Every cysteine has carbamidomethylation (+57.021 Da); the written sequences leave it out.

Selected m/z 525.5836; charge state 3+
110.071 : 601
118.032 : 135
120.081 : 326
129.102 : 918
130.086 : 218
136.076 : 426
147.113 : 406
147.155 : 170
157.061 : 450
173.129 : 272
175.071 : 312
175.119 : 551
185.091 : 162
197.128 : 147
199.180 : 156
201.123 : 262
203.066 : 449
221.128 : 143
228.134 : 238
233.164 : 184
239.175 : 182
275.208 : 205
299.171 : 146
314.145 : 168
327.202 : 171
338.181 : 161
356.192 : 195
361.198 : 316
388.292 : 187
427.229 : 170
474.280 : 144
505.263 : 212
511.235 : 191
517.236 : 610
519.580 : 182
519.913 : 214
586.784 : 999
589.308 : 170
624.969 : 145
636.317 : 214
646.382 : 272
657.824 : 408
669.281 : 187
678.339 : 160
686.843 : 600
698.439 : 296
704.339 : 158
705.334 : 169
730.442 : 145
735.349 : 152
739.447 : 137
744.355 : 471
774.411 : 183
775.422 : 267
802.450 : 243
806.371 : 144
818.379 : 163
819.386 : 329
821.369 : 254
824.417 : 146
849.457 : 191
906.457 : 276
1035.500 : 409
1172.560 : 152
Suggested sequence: SDTVHEMEEELKK
Certainty: very high
Mods: none
Molecular formula: C65H107N17O26S
Mass error: -0.3 ppm
Share of listed intensity explained: 45%
Taxon: Saccharomyces cerevisiae
Neutral mass: 1573.729 Da
Order not shown by the fragments: none
Fragment annotation: 110.071 imm. H, 129.102 y1-H2O, 130.086 y1-NH3, 147.113 y1, 175.071 a2, 203.066 b2, 275.208 y2, 338.181 TVH internal, 388.292 y3, 519.580 p-H2O³⁺, 519.913 p-NH3³⁺, 586.784 y9²⁺, 636.317 y10²⁺, 646.382 y5, 669.281 b6, 686.843 y11²⁺, 735.349 y12-H2O²⁺, 744.355 y12²⁺, 775.422 y6, 906.457 y7, 1035.500 y8, 1172.560 y9

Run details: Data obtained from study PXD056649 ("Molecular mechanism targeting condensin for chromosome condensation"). Origin (species): Saccharomyces cerevisiae. The peptides result from digestion with trypsin. MS used: Orbitrap Fusion Lumos.